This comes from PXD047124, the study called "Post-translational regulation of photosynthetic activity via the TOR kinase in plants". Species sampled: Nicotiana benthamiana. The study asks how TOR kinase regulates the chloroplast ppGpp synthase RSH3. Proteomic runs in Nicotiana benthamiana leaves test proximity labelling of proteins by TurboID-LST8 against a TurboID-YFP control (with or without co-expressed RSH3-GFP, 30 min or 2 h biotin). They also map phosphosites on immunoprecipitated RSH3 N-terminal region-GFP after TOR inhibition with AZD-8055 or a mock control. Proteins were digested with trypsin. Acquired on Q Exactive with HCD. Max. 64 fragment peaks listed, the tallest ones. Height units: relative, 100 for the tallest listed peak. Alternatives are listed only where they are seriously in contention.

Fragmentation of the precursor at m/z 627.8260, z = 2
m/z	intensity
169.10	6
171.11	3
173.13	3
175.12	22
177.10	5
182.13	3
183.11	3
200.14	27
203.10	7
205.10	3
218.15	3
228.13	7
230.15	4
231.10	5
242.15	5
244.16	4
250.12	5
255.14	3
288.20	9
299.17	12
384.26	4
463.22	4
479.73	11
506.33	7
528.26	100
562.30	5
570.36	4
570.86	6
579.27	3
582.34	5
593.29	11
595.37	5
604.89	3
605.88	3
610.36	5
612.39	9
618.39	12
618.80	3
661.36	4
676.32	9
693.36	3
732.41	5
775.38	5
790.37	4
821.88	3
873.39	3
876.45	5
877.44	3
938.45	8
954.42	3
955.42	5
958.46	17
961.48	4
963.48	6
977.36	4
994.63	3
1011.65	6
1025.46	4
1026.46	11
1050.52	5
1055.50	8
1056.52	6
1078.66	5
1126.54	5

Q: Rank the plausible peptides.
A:
  KAPPANPFC[Carbamidomethyl]PR, high, 99%

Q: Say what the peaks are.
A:
528.26 y9++
200.14 b2
175.12 y1
958.46 y8
479.73 y8++
676.32 y5
1055.50 y9
169.10 internal AP
1126.54 y10
562.30 b6-NH3
790.37 y6
579.27 y4
183.11 b2-NH3
182.13 b2-H2O
255.14 y2-NH3

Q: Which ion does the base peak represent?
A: m/z: 528.26 | Ion: y9++ | Description: the last 9 residues (PPANPFCPR), charge 2+

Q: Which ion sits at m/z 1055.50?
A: m/z 1055.50 = y9; the last 9 residues (PPANPFCPR), charge 1+.

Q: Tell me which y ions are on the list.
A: y1, y4, y5, y6, y8, y9 and y10.

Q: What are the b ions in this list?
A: b2.